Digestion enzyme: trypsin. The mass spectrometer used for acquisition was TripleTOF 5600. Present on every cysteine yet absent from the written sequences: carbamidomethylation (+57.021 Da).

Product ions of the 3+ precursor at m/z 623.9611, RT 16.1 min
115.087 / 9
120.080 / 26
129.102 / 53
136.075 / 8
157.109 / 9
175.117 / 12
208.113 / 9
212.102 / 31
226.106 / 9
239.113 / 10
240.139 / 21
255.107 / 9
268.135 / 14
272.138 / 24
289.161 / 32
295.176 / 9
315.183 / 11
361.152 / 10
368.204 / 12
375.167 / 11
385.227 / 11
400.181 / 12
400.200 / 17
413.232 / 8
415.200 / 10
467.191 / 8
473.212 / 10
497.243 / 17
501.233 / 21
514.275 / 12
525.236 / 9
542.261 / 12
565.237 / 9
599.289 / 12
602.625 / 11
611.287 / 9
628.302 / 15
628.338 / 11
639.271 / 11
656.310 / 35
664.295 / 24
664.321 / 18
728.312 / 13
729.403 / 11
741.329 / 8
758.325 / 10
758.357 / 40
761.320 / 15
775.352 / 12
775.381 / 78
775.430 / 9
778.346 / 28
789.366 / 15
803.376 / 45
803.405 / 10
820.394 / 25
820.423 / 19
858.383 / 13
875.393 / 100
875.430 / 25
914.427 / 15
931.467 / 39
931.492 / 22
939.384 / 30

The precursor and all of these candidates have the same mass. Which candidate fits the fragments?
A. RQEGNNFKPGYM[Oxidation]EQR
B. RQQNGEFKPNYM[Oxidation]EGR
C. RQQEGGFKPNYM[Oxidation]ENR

Candidate C.

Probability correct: 99%
Fragment annotation: imm. F (120.080); imm. Y (136.075); y1-H2O (157.109); y1 (175.117); y2-NH3 (272.138); y2 (289.161); internal PNY (375.167); a3 (385.227); y3-H2O (400.200); b3 (413.232); b4-NH3 (525.236); b4 (542.261); y4 (565.237); b5 (599.289); precursor-CH4SO 3+ (602.625); b6 (656.310); y5 (728.312); a7 (775.381); y6-CH4SO (778.346); b7 (803.376); y7-CH4SO (875.393); b8 (931.467); y7 (939.384)